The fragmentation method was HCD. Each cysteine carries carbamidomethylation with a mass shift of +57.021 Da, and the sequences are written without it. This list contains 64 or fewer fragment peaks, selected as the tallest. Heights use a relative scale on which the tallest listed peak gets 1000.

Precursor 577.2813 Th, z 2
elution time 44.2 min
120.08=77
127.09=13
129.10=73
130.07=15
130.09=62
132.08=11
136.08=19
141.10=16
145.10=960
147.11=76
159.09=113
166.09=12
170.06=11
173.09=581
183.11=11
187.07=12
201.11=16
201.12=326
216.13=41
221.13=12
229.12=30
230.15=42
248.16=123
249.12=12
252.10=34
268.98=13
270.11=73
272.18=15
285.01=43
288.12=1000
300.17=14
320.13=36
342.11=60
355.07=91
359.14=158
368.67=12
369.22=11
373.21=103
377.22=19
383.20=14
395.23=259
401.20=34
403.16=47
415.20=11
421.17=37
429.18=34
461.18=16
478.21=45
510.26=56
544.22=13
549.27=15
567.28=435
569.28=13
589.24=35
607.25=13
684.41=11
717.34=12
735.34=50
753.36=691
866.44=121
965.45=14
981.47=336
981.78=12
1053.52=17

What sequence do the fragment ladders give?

Neutral mass 1152.548 Da (precursor m/z 577.2813, 2+).

The y ions, taken from the C-terminus, build up from water plus a proton (19.018):
y1 147.11: +128.09 = K
y2 248.16: +101.05 = T
y3 395.23: +147.07 = F
y4 510.26: +115.03 = D
y5 567.28: +57.02 = G
y6 753.36: +186.08 = W
y7 866.44: +113.08 = L/I
y8 981.47: +115.03 = D
Taking the last y ion from MH+ leaves 172.09 = possibly A + T

b ions read from the N-terminal end; the starting point is a proton (1.007):
b2 173.09: +172.08 = possibly A + T
b3 288.12: +115.03 = D
b4 401.20: +113.08 = L/I

These steps get as far as [gap 172.08]DLWGDFTK, leaving the gaps open. Any L could be I.

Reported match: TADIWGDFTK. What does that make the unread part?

Gap 172.08 -> TA (172.085)
Total: 1152.545 Da calculated, 1152.548 Da from the precursor.

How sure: 99%
Peak labels: {"F immonium": 120.08, "y1-H2O": 129.10, "y1-NH3": 130.09, "a2": 145.10, "y1": 147.11, "W immonium": 159.09, "b2": 173.09, "internal-AD": 187.07, "internal-DI-CO": 201.12, "internal-FT-CO": 221.13, "internal-DI": 229.12, "y2-H2O": 230.15, "y2": 248.16, "internal-FT": 249.12, "b3-H2O": 270.11, "internal-IW-CO": 272.18, "b3": 288.12, "internal-IW": 300.17, "internal-GDF": 320.13, "internal-WGD": 359.14, "y6-NH3^2+": 368.67, "a4": 373.21, "y3-H2O": 377.22, "b4-H2O": 383.20, "y3": 395.23, "b4": 401.20, "internal-DIW": 415.20, "internal-GDFT": 421.17, "y4": 510.26, "y5-H2O": 549.27, "y5": 567.28, "b5-H2O": 569.28, "y6-H2O": 735.34, "y6": 753.36, "y7": 866.44, "y8": 981.47}